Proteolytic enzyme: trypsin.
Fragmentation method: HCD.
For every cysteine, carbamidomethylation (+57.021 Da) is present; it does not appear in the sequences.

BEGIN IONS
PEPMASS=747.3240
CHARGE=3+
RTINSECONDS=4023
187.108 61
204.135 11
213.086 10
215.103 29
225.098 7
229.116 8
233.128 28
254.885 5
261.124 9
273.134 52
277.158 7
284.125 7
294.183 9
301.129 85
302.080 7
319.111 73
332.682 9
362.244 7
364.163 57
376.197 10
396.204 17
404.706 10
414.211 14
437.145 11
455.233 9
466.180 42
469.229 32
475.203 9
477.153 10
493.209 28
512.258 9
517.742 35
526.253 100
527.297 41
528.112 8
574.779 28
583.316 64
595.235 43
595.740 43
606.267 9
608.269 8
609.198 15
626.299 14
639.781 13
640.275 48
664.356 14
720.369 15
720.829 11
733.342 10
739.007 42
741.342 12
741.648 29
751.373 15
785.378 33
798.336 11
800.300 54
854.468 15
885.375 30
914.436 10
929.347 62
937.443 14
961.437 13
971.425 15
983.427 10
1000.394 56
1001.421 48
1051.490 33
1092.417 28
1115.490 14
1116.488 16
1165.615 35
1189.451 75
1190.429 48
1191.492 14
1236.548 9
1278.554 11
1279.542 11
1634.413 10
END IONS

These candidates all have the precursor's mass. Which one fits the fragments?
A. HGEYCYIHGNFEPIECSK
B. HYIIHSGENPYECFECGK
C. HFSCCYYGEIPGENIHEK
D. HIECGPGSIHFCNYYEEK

Best fit: B

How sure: high
Fragment ions: 204.135 is y2 +GK; 364.163 is y3 +C; 493.209 is y4 +E; 640.275 is y5 +F; 800.300 is y6 +C; 929.347 is y7 +E; 1092.417 is y8 +Y; 1189.451 is y9 +P; 595.235 is y9++; 301.129 is b2 +HY; 414.211 is b3 +I; 527.297 is b4 +I; 664.356 is b5 +H; 332.682 is b5++; 376.197 is b6++ +S; 404.706 is b7++ +G; 937.443 is b8 +E; 469.229 is b8++; 1051.490 is b9 +N; 526.253 is b9++; 574.779 is b10++ +P; 720.829 is b12++ +YE; 187.108 is y2-NH3; 475.203 is y4-H2O; 396.204 is b3-H2O; 517.742 is b9-NH3++; 273.134 is a2; 741.648 is precursor-NH3+++; 225.098 is internal HS; 233.128 is internal PY-CO; 261.124 is internal PY; 437.145 is internal ECF; 595.740 is y9++ iso1